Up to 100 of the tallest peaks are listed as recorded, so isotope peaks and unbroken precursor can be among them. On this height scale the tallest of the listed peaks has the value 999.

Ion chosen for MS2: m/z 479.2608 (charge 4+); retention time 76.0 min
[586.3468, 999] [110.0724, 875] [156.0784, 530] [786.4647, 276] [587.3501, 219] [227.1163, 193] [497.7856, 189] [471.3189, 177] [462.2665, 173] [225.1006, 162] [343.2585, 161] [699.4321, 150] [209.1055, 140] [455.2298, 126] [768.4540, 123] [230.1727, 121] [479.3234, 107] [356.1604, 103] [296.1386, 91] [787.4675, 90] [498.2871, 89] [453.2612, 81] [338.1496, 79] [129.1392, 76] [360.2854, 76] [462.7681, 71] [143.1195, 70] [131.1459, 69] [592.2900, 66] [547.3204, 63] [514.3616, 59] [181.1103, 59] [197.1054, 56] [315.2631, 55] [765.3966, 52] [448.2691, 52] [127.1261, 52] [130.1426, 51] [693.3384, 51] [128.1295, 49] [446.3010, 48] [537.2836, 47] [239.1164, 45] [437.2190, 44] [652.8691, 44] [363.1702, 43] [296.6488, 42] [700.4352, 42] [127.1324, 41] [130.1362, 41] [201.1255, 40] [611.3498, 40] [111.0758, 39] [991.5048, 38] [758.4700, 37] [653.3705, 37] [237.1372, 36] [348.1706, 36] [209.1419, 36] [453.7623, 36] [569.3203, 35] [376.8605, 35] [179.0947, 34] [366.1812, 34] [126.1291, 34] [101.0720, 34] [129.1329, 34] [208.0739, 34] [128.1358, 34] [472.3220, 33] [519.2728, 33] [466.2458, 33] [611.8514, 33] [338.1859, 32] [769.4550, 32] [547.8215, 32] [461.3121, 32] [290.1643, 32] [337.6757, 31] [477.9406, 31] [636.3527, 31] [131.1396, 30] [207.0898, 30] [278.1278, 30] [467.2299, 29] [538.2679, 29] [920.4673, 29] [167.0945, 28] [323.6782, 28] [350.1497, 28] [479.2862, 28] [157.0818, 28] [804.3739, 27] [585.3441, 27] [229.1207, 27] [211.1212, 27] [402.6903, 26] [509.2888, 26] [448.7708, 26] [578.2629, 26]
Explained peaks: Q immonium = 101.0720, H immonium = 110.0724, H immonium+i = 111.0758, reporter ion = 126.1291, reporter ion = 127.1261, reporter ion = 127.1324, reporter ion = 128.1295, reporter ion = 128.1358, reporter ion = 129.1329, reporter ion = 129.1392, reporter ion = 130.1362, reporter ion = 130.1426, reporter ion = 131.1396, reporter ion = 131.1459, y1 = 156.0784, y1+i = 157.0818, int. SH-CO = 197.1054, int. IS = 201.1255, int. SH-H2O = 207.0898, y2-H2O = 209.1055, int. HV-CO = 209.1419, int. TH-CO = 211.1212, int. SH = 225.1006, y2 = 227.1163, int. DI = 229.1207, tag ion = 230.1727, int. HV = 237.1372, int. TH = 239.1164, int. SHA-H2O = 278.1278, int. SHA = 296.1386, y5^2 = 296.6488, a1 = 315.2631, y3-H2O = 338.1496, int. ISH = 338.1859, b1 = 343.2585, int. HVE-H2O = 348.1706, y3 = 356.1604, int. HVE = 366.1812, y10^3 = 376.8605, y7-NH3^2 = 402.6903, y4-H2O = 437.2190, b6-H2O^2 = 453.2612, b6-H2O^2+i = 453.7623, y4 = 455.2298, b6^2 = 462.2665, b6^2+i = 462.7681, int. VQTH = 466.2458, int. THVE = 467.2299, b2 = 471.3189, b2+i = 472.3220, b7^2 = 497.7856, b7^2+i = 498.2871, b8^2 = 547.3204, b8^2+i = 547.8215, b3-NH3 = 569.3203, b3 = 586.3468, b3+i = 587.3501, y5 = 592.2900, b9^2 = 611.3498, b9^2+i = 611.8514, b10-H2O^2 = 652.8691, b10-H2O^2+i = 653.3705, y6 = 693.3384, b4 = 699.4321, b4+i = 700.4352, a5 = 758.4700, b5-H2O = 768.4540, b5-H2O+i = 769.4550, b5 = 786.4647, b5+i = 787.4675, y7-NH3 = 804.3739, y8 = 920.4673, y9 = 991.5048
Proposed peptides: {"[TMT6plex]-LQDISHAVQTHVEAH": "almost certain, 99%"}
Mods: a TMT 6/10/11-plex tag on the N-terminus; Calculated monoisotopic mass: 1912.9958 Da; Bonds covered: 14 of 14; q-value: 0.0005; From protein: Methionine aminopeptidase (map, B8G1Y8); Residues: 143-157; Protein's organism: Desulfitobacterium hafniense; Measured neutral mass: 1913.014 Da; Order not shown by the fragments: none

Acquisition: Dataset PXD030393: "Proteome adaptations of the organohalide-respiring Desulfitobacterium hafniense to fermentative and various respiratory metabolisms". The sample material stems from Desulfitobacterium hafniense DCB-2. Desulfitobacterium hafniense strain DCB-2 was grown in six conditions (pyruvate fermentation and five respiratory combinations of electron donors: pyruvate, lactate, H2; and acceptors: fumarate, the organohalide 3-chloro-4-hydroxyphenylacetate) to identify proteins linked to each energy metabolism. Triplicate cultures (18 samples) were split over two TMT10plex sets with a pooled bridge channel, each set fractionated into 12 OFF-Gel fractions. Sample conditions: strain: DCB-2; material: cells; extract: OFF-Gel peptide fraction; fraction: 07. Peptides were produced with trypsin as the protease. Run on Orbitrap Fusion Lumos, fragmented with HCD.